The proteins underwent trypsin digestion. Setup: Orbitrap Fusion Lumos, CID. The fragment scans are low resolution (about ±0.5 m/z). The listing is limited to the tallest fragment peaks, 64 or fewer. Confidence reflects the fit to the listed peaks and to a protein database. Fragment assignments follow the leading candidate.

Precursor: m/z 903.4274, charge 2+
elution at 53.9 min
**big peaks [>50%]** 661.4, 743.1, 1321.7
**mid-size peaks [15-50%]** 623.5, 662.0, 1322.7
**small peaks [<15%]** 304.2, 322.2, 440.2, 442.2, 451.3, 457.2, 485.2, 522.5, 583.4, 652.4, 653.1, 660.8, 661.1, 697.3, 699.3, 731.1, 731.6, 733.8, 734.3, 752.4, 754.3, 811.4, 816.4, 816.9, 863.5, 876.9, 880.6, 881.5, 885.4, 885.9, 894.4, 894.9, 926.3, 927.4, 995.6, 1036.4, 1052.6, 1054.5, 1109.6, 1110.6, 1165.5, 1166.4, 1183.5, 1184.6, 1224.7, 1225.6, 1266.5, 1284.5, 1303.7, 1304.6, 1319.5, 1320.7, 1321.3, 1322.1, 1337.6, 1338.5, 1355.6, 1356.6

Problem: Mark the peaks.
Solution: 451.3 is y1, 522.5 is y2, 623.5 is y3, 752.4 is y4, 880.6 is y5, 995.6 is y6, 1052.6 is y7, 1109.6 is y8, 1224.7 is y9, 1321.7 is y10, 661.4 is y10++, 743.1 is y11++, 816.4 is y12++, 322.2 is b3, 485.2 is b4, 697.3 is b6, 754.3 is b7, 811.4 is b8, 926.3 is b9, 1054.5 is b10, 1183.5 is b11, 1284.5 is b12, 1355.6 is b13, 863.5 is y5-NH3, 1303.7 is y10-H2O, 652.4 is y10-H2O++, 304.2 is b3-H2O, 1036.4 is b10-H2O, 1165.5 is b11-H2O, 1266.5 is b12-H2O, 1337.6 is b13-H2O, 457.2 is a4, 881.5 is y5 iso1, 927.4 is b9 iso1, 1110.6 is y8 iso1, 1184.6 is b11 iso1, 1225.6 is y9 iso1, 1356.6 is b13 iso1

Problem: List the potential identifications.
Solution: SSFYPDGGDQETAK(+304.21)
Assignment confidence: 0.99